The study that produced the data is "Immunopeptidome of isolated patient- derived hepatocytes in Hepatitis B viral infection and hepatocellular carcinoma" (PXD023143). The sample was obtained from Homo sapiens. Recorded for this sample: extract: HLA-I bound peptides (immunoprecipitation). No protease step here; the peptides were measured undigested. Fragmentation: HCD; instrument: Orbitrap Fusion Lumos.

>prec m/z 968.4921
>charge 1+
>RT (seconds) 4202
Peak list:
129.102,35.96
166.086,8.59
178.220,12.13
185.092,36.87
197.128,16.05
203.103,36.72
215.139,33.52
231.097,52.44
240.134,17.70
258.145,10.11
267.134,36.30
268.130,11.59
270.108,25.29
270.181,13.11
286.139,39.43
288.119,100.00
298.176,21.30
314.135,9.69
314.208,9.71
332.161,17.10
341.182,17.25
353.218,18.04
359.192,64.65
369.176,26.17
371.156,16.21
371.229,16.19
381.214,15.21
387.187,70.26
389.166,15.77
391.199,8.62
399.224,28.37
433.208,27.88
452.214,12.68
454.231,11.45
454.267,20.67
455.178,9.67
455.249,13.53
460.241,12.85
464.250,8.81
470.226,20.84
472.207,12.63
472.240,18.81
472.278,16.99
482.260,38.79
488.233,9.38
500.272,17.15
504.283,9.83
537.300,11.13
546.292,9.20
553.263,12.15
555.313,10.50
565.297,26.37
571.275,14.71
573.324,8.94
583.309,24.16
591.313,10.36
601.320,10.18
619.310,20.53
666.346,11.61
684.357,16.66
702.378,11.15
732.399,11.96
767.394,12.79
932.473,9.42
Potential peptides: {"TEGVLTTTF": "secure, 99%"}
Intensity explained: 48%
Residues the ladder does not order: T1-E2
Fragment assignments: y1 at 166.086 | a2 at 203.103 | b2 at 231.097 | y2 at 267.134 | internal EGV-18 at 268.130 | internal GVL at 270.181 | internal EGV at 286.139 | b3 at 288.119 | internal VLT at 314.208 | a4 at 359.192 | b4-18 at 369.176 | internal GVLT at 371.229 | b4 at 387.187 | internal EGVL at 399.224 | a5 at 472.278 | b5-18 at 482.260 | b5 at 500.272 | a6 at 573.324 | b6-18 at 583.309 | b6 at 601.320 | b7-18 at 684.357